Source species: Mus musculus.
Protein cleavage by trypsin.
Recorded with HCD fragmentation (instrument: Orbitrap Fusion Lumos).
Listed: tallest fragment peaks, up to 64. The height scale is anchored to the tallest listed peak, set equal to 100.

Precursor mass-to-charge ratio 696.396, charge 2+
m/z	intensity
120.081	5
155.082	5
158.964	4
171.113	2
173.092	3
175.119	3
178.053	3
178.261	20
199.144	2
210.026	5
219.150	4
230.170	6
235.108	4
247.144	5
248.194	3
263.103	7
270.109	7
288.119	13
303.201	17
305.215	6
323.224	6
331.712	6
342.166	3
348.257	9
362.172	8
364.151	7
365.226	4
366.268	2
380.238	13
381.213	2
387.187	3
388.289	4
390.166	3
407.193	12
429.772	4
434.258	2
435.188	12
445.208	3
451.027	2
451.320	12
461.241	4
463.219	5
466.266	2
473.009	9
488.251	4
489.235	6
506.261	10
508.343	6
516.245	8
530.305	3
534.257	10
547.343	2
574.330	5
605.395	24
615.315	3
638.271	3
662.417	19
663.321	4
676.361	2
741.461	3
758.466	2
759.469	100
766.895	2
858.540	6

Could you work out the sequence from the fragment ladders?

The precursor appears at m/z 696.396 with charge 2+; its neutral mass is 1390.777 Da.

The y-ion series, read from the C-terminus, with a start of 19.018 (water plus a proton):
y1 451.320: +432.302 = K(+304.21)
y2 508.343: +57.023 = G
y3 605.395: +97.052 = P
y4 662.417: +57.022 = G
y5 759.469: +97.052 = P
y6 858.540: +99.071 = V
MH+ minus the last y ion: 533.24 = an unresolved gap

The b-ion series, read from the N-terminus, with a start of 1.007 (one proton):
b2 173.092: +172.085 = a gap that fits A + T (order open)
b3 288.119: +115.027 = D
b4 435.188: +147.069 = F
b5 534.257: +99.069 = V

Combined: [172.085]DFVVPGPGK[+304.2071]. These steps give only the mass of each gap.

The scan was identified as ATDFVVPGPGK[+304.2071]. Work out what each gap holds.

AT accounts for the 172.085 gap (calc. 172.085).
The peptide's calculated mass is 1390.778 Da.

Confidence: 0.99
Identified fragments:
- 120.081: imm F
- 155.082: b2-H2O
- 173.092: b2
- 199.144: internal VV
- 219.150: internal FV-CO
- 235.108: internal DF-CO
- 247.144: internal FV
- 263.103: internal DF
- 270.109: b3-H2O
- 288.119: b3
- 305.215: tag ion
- 362.172: internal DFV
- 364.151: internal TDF
- 380.238: y5 2+
- 407.193: a4
- 429.772: y6 2+
- 435.188: b4
- 451.320: y1
- 461.241: internal DFVV
- 463.219: internal TDFV
- 506.261: a5
- 508.343: y2
- 516.245: b5-H2O
- 534.257: b5
- 605.395: y3
- 615.315: b6-H2O
- 662.417: y4
- 759.469: y5
- 858.540: y6